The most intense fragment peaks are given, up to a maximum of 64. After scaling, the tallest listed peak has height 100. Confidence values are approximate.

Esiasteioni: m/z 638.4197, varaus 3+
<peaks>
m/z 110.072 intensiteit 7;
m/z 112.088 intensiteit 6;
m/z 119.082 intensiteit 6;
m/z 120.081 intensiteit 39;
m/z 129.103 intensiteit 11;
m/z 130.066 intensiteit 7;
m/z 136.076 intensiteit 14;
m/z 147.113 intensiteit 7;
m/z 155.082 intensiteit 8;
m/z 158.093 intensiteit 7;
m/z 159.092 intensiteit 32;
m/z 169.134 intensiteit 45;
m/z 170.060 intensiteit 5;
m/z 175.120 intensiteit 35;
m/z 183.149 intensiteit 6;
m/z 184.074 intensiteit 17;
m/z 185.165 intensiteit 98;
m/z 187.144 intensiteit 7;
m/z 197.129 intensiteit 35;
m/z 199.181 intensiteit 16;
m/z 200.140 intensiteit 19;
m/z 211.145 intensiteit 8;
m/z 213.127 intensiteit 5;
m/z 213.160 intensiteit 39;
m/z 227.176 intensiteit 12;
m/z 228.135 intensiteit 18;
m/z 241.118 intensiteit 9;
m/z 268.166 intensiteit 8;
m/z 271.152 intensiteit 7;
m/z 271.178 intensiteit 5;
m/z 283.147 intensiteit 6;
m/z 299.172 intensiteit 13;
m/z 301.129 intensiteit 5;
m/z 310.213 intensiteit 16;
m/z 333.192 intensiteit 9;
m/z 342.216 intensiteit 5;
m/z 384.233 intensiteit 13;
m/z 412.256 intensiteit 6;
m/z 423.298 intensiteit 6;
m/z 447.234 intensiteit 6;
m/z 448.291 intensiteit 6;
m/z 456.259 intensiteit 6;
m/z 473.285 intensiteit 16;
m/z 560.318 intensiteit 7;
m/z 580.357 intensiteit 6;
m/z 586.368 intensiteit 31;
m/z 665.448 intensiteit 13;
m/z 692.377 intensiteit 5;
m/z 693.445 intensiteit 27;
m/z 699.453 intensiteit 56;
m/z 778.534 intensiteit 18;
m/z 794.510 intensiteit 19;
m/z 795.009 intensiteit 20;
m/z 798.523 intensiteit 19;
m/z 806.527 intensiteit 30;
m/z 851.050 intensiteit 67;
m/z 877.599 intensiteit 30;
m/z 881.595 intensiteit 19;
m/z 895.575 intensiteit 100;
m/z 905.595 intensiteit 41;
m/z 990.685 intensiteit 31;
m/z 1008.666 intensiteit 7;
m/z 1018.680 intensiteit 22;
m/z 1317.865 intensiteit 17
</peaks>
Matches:
- VIIGGRPLVIPVILNALR (99%)
Modifications: none | Formula: C90H161N25O20 | Monoisotopic mass: 1912.2350 Da | Precursor mass error: +1.2 ppm | Share of listed intensity explained: 79% | Cleavages seen: 12 of 17 | Residues the ladder does not order: V1-I2, G4-R6, N15-L17
Explained peaks: 175.120 = y1, 473.285 = y4, 586.368 = y5, 699.453 = y6, 798.523 = y7, 895.575 = y8, 448.291 = y8 2+, 1008.666 = y9, 1317.865 = y12, 794.510 = y15 2+, 851.050 = y16 2+, 213.160 = b2, 693.445 = b7, 806.527 = b8, 905.595 = b9, 1018.680 = b10, 158.093 = y1-NH3, 271.178 = y2-NH3, 342.216 = y3-NH3, 456.259 = y4-NH3, 185.165 = a2, 665.448 = a7, 778.534 = a8, 877.599 = a9, 990.685 = a10, 169.134 = internal PV-CO, 183.149 = internal PL-CO, 197.129 = internal PV, 199.181 = internal II-CO, 200.140 = internal LN-CO, 211.145 = internal PL, 227.176 = internal II, 228.135 = internal LN, 271.152 = internal GGR, 299.172 = internal LNA, 310.213 = internal PLV, 412.256 = internal ILNA, 423.298 = internal PLVI, 112.088 = R-NH3 immonium, 795.009 = y15 2+ isotope

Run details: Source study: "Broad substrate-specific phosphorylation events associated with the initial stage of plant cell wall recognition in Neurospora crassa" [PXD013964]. organism=Neurospora crassa. Experimental condition: strain: FGSC 2489; genotype: wild type; medium: Vogel's salts, pre-grown on 2% sucrose; treatment: cellobiose; dose: 0.5%; time: 2 minute. Proteins were digested with trypsin. Recorded on Q Exactive.